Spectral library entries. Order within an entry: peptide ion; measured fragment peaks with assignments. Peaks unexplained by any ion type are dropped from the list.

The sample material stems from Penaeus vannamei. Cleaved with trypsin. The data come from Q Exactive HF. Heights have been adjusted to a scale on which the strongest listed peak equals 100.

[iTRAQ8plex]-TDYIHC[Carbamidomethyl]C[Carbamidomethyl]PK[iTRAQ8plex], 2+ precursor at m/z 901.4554
110.071 | 43% imm. H
406.254 | 18% b1
451.312 | 27% y1
467.746 | 13% b5^2
503.267 | 14% b2-18
521.281 | 100% b2
548.364 | 69% y2
684.345 | 64% b3
708.390 | 21% y3
769.433 | 14% a4
797.430 | 55% b4
868.428 | 31% y4
934.483 | 23% b5
1005.487 | 42% y5
1094.524 | 13% b6
1281.637 | 14% y7
Estimated probability: 0.99

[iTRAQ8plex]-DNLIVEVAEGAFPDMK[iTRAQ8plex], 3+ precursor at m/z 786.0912
102.055 | 14% imm. E
171.113 | 7% internal VA
185.092 | 5% internal PD-28
187.072 | 6% internal EG
201.087 | 16% internal AE
201.122 | 6% internal VE-28
213.087 | 14% internal PD
229.118 | 30% internal VE
258.108 | 23% internal AEG
300.156 | 9% internal EVA
328.186 | 4% internal VEV
329.145 | 4% internal AEGA
357.176 | 3% internal VAEG
397.720 | 32% y4^2
420.231 | 9% b1
451.313 | 28% y1
471.253 | 12% y5^2
534.275 | 11% b2
582.354 | 41% y2
619.363 | 6% a3
647.361 | 46% b3
697.381 | 19% y3
732.453 | 4% a4
760.445 | 74% b4
776.432 | 5% y4-18
794.433 | 100% y4
859.513 | 39% b5
941.502 | 19% y5
988.557 | 83% b6
1012.540 | 6% y6
1069.568 | 13% y7
1087.626 | 26% b7
1158.670 | 10% b8
1287.706 | 3% b9
1344.724 | 5% b10
1415.761 | 4% b11
Estimated probability: 0.99

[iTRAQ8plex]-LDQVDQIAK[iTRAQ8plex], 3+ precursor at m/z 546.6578
101.071 | 13% imm. Q
305.211 | 33% whole tag
418.294 | 40% b1
451.314 | 100% y1
522.353 | 69% y2
533.321 | 35% b2
635.438 | 12% y3
661.380 | 48% b3
760.448 | 16% b4
875.477 | 18% b5
1003.532 | 24% b6
Estimated probability: 0.99

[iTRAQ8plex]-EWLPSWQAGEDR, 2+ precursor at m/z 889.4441
159.091 | 12% imm. W
175.119 | 61% y1
290.145 | 21% y2
406.254 | 9% a1
434.248 | 100% b1
547.243 | 7% y5
592.334 | 20% a2
620.328 | 54% b2
705.421 | 12% a3
733.412 | 41% b3
948.407 | 7% y8
1028.451 | 8% y9-17
1045.469 | 84% y9
1158.553 | 18% y10
1344.631 | 33% y11
Estimated probability: 0.99

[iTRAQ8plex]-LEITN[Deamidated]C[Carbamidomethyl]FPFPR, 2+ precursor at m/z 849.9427
175.119 | 43% y1
255.144 | 61% y2-17
272.172 | 25% y2
390.298 | 18% a1
418.294 | 100% b1
419.245 | 11% y3
499.266 | 14% y4-17
516.294 | 33% y4
547.338 | 52% b2
660.423 | 19% b3
663.362 | 12% y5
823.390 | 87% y6
876.498 | 20% b5
938.424 | 12% y7
1036.523 | 12% b6
1039.463 | 31% y8
1152.550 | 33% y9
1281.595 | 52% y10
Estimated probability: 0.99

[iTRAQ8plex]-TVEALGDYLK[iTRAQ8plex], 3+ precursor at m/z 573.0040
102.055 | 6% imm. E
136.076 | 89% imm. Y
242.150 | 13% internal ALG
286.139 | 7% internal LGD
305.209 | 13% whole tag
406.257 | 12% b1
451.315 | 100% y1
487.315 | 5% b2-18
505.326 | 16% b2
564.401 | 38% y2
634.368 | 52% b3
705.406 | 66% b4
727.466 | 11% y3
818.490 | 10% b5
875.516 | 6% b6
899.515 | 13% y5
990.540 | 43% b7
1153.605 | 6% b8
Estimated probability: 0.99